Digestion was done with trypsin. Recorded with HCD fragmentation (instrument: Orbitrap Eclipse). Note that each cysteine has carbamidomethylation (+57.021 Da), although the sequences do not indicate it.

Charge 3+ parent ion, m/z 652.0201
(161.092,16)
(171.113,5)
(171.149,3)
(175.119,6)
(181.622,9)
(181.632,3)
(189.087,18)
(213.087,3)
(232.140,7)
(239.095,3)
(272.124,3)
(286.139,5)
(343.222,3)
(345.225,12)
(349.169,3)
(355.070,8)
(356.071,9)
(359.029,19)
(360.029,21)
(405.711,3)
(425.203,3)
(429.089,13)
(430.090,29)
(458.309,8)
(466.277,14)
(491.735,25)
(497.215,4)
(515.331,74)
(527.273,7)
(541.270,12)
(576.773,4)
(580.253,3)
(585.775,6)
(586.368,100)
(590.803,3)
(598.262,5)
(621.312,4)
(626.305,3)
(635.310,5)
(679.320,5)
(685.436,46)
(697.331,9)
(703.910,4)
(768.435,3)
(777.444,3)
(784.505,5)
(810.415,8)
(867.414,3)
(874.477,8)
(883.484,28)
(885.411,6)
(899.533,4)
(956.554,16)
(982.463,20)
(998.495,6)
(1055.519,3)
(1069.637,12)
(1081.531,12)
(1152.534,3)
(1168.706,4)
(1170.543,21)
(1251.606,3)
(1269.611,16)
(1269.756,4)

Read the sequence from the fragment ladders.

Precursor at m/z 652.0201 and 3+, hence neutral mass 1953.038 Da.

y series (read from the C-terminus; start 19.018, water plus a proton):
y1 175.119: +156.101 = R
y2 232.140: +57.021 = G
y3 345.225: +113.085 = L/I
y4 458.309: +113.084 = L/I
y5 515.331: +57.022 = G
y6 586.368: +71.037 = A
y7 685.436: +99.068 = V
y8 784.505: +99.069 = V
y9 899.533: +115.028 = D
y10 956.554: +57.021 = G
y11 1069.637: +113.083 = L/I
y12 1168.706: +99.069 = V
y13 1269.756: +101.050 = T
Step from the final y ion to the whole peptide (MH+): 684.29 = a stretch that the mass alone does not identify

In the b series, reading runs from the N-terminus and begins at a proton (1.007):
b2 189.087: +188.080 = a mass that would fit G + M, or S + T
b3 286.139: +97.052 = P
b? 885.411: +599.272 = a stretch that the mass alone does not identify
b? 998.495: +113.084 = L/I
b? 1055.519: +57.024 = G
b? 1170.543: +115.024 = D
b? 1269.611: +99.068 = V

From b 286.139, y 1269.756 and the neutral mass: 399.16 = a stretch that the mass alone does not identify

The steps fix <gap 188.080>P<gap 399.16>TVLGDVVAGLLGR, where a mass stands for residues that they leave open. Mass does not tell L from I, so L stands for either.

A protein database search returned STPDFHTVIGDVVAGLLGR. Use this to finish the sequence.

The gap of 188.080 is ST, calculated 188.080.
The gap of 399.16 is DFH, calculated 399.154.
Peptide mass: 1953.032 Da (calculated).

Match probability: 99%
Interpreted peaks:
586.37: y6+
515.33: y5+
685.44: y7+
883.48: y17++
1170.54: b11+
189.09: b2+
1269.61: b12+
161.09: a2+
956.55: y10+
1069.64: y11+
345.23: y3+
697.33: int PDFHTV
874.48: y17-H2O++
458.31: y4+
232.14: y2+
175.12: y1+
998.50: b9+
585.78: b11++
885.41: b8+
635.31: b12++
784.51: y8+
598.26: int PDFHT
286.14: b3+
171.11: int IG
497.22: int PDFH
1269.76: y13+
1168.71: y12+
576.77: b11-H2O++
899.53: y9+
703.91: y14++
343.22: y7++
777.44: y15++
626.31: b12-H2O++
1152.53: b11-H2O+
272.12: int GDV
213.09: int PD
1055.52: b10+
1251.61: b12-H2O+
768.44: y15-H2O++